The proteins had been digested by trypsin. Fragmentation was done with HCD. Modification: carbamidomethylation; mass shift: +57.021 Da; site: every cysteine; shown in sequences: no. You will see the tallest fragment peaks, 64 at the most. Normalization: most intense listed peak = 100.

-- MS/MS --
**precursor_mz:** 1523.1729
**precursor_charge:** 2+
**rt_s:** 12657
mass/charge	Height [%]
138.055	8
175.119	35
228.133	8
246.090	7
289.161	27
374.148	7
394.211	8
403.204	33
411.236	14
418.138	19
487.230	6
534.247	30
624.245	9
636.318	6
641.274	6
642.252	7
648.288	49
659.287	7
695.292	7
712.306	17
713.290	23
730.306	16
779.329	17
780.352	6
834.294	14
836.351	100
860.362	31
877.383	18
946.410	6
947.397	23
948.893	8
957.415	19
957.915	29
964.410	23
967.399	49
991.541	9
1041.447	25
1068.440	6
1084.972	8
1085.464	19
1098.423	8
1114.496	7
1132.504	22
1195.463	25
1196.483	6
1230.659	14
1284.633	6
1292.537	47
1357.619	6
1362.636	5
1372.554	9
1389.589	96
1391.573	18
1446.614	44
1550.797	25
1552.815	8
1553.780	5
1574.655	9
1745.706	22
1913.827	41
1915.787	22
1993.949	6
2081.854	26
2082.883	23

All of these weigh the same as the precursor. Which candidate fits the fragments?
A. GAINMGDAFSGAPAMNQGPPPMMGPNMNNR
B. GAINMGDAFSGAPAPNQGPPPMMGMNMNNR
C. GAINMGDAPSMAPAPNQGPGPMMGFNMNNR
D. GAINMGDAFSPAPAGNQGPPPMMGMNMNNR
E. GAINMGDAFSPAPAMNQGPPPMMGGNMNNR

GAINMGDAFSPAPAGNQGPPPMMGMNMNNR (D). Matched b and y ions per candidate: 12 for A, 22 for B, 8 for C, 26 for D and 16 for E.

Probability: 99%
Interpreted peaks:
175.119: y1
228.133: internal IN
246.090: internal NM
289.161: y2
403.204: y3
418.138: internal NMGD
487.230: b5
534.247: y4
641.274: b7-H2O
642.252: b7-NH3
648.288: y5
659.287: b7
712.306: b8-H2O
713.290: b8-NH3
730.306: b8
779.329: y6
836.351: y7
860.362: b9-NH3
877.383: b9
946.410: b10-H2O
947.397: b10-NH3
948.893: y18-NH3 2+
957.415: y18 2+
957.915: y18 2+ isotope
964.410: b10
967.399: y8
1041.447: y20 2+
1084.972: y21 2+
1085.464: y21 2+ isotope
1098.423: y9
1114.496: b12-H2O
1132.504: b12
1195.463: y10
1292.537: y11
1357.619: b15
1372.554: y12-NH3
1389.589: y12
1446.614: y13
1574.655: y14
1745.706: y16
1913.827: y18